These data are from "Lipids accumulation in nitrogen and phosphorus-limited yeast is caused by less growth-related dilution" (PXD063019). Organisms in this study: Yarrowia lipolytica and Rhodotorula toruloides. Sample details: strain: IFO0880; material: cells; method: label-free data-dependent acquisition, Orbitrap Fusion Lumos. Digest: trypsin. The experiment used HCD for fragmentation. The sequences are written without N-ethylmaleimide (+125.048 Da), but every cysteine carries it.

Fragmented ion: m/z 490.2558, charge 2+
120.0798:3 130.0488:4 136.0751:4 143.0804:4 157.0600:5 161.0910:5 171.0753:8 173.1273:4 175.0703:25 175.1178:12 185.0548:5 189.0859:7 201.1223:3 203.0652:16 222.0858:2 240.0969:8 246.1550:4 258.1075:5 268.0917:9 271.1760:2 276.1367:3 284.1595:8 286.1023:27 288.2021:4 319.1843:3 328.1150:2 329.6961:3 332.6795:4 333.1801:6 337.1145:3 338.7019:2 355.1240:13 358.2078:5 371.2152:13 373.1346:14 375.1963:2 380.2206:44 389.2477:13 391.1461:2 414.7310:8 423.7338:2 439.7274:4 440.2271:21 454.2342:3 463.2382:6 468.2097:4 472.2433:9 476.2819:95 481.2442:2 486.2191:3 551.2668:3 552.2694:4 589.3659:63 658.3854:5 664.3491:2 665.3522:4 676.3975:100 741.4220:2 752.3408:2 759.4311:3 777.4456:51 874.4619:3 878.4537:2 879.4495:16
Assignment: DSTSLSTLR
Estimated confidence: very high, 99%
Modified residues: none; Molecular formula: C39H70N12O17; Calculated monoisotopic mass: 978.4982 Da; Precursor error: -1.2 ppm; Intensity explained: 72%; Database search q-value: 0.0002; Measured neutral mass: 978.497 Da
Assignments: {"175.1178": "y1", "288.2021": "y2", "389.2477": "y3", "476.2819": "y4", "589.3659": "y5", "676.3975": "y6", "338.7019": "y6^2+", "777.4456": "y7", "203.0652": "b2", "391.1461": "b4", "271.1760": "y2-NH3", "658.3854": "y6-H2O", "329.6961": "y6-H2O^2+", "759.4311": "y7-H2O", "380.2206": "y7-H2O^2+", "423.7338": "y8-H2O^2+", "185.0548": "b2-H2O", "286.1023": "b3-H2O", "373.1346": "b4-H2O", "486.2191": "b5-H2O", "175.0703": "a2", "161.0910": "int ST-CO", "171.0753": "int ST-H2O", "173.1273": "int SL-CO", "189.0859": "int ST", "201.1223": "int SL"}